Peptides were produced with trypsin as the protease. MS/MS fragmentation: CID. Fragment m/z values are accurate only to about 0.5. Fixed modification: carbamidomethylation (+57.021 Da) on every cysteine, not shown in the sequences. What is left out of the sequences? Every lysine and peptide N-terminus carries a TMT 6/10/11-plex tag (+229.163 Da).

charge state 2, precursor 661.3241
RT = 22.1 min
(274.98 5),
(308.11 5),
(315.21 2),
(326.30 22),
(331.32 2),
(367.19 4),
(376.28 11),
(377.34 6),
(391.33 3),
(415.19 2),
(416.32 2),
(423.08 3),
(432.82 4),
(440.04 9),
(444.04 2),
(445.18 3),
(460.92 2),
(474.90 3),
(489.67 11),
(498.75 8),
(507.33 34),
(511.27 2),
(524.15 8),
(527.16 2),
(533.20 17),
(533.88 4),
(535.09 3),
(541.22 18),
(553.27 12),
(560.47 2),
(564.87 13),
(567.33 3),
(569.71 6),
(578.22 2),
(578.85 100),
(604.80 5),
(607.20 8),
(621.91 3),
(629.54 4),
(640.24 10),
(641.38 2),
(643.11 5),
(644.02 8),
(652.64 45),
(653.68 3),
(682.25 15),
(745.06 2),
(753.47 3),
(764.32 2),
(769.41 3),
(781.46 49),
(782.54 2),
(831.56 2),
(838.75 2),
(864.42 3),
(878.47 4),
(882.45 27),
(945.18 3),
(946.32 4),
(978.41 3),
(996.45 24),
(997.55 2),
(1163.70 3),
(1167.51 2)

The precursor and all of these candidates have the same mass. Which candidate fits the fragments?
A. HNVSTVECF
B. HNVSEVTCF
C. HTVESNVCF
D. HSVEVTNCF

D, that is, HSVEVTNCF. b and y ions matched: 5 for A, 5 for B, 6 for C and 14 for D.

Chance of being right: 0.99
Assignments:
y(3)	440.04
y(4)	541.22
y(5)	640.24
y(6)	769.41
b(1)	367.19
b(3)	553.27
b(4)	682.25
b(5)	781.46
b(6)	882.45
b(7)	996.45
b(8)++	578.85
y(2)-H2O	308.11
y(3)-NH3	423.08
y(4)-NH3	524.15
b(6)-H2O	864.42
b(7)-H2O	978.41
a(5)	753.47
precursor-H2O++	652.64
y(5) isotope	641.38
b(5) isotope	782.54
b(7) isotope	997.55